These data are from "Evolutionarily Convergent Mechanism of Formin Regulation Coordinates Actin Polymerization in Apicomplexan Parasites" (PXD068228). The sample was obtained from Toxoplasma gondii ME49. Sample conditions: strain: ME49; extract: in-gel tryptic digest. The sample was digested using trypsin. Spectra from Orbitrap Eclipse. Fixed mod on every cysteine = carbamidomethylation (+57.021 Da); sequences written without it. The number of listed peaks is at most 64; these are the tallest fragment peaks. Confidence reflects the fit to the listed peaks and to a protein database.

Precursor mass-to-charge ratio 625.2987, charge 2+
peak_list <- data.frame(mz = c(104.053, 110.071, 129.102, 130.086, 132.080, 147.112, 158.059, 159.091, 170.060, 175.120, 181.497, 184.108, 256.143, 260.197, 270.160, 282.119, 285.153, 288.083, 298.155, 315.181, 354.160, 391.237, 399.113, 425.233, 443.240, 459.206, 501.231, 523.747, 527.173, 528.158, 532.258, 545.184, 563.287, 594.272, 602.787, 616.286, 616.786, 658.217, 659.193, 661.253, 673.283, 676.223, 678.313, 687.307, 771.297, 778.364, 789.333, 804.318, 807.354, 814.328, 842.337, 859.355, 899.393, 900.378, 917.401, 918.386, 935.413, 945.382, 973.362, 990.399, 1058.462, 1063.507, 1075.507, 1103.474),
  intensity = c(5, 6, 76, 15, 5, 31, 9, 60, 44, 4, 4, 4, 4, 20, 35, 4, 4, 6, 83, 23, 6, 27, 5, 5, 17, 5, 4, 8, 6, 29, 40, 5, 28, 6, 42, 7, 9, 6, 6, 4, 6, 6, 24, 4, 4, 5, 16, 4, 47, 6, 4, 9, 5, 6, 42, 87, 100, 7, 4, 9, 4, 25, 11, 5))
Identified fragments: y1+ +K 147.112, y2+ +L 260.197, y3+ +M 391.237, y5+ +GD 563.287, y6+ +D 678.313, y7+ +E 807.354, y8+ +Q 935.413, y9+ +K 1063.507, y9++ 532.258, b2+ +WK 315.181, b3+ +Q 443.240, b5+ +ED 687.307, b7+ +GD 859.355, b8+ +M 990.399, b9+ +L 1103.474, y1-H2O+ 129.102, y1-NH3+ 130.086, y8-H2O+ 917.401, y8-NH3+ 918.386, y8-H2O++ 459.206, y9-NH3++ 523.747, b2-NH3+ 298.155, b3-H2O+ 425.233, b7-NH3+ 842.337, b8-NH3+ 973.362, p-H2O++ 616.286, p-NH3++ 616.786, internal-DGD 288.083, internal-KQED 501.231, immonium M 104.053, immonium W 159.091
ID: WKQEDGDMLK (99%)
Mods: none
Chemical formula: C54H84N14O18S
Theoretical neutral mass: 1248.5809 Da
Precursor mass error: +1.6 ppm
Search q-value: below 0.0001
Protein: Myosin-A (O00934)
Location: 425-434
Taxon: Toxoplasma gondii